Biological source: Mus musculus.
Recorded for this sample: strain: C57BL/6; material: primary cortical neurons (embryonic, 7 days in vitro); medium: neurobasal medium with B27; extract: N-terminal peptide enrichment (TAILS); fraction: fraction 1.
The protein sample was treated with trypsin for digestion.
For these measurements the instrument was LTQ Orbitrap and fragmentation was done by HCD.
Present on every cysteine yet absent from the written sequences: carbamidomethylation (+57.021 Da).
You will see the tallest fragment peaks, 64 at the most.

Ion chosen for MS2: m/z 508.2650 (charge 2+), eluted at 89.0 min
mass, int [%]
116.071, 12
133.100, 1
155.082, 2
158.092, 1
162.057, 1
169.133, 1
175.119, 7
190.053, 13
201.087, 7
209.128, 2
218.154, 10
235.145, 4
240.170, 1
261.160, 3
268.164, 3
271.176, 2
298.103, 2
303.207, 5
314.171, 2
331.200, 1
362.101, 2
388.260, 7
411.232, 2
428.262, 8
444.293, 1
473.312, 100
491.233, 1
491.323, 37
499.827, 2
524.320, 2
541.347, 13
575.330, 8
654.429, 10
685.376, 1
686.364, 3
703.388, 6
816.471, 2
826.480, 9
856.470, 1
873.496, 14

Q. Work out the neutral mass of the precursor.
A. 1014.515 Da. Working: subtract the proton mass 1.00728 from the m/z, then multiply by 2.

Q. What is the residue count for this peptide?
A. The peptide has 9 residues.

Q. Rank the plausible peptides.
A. [+42.0106]-M[+15.9949]GDLPGLVR
Estimated probability: 0.99

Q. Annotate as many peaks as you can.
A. 175.119 y1, 444.293 y4, 541.347 y5, 271.176 y5^2, 654.429 y6, 826.480 y8, 190.053 b1, 362.101 b3, 158.092 y1-17, 524.320 y5-17, 298.103 b3-64, 162.057 a1

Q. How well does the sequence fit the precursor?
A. The m/z should be 508.2657 in theory, so the error is -1.3 ppm.

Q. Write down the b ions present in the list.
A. b1 and b3.

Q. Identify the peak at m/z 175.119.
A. At m/z 175.119 the ion is y1, which denotes the last residue (R), charge 1+.

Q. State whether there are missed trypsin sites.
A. No missed cleavages.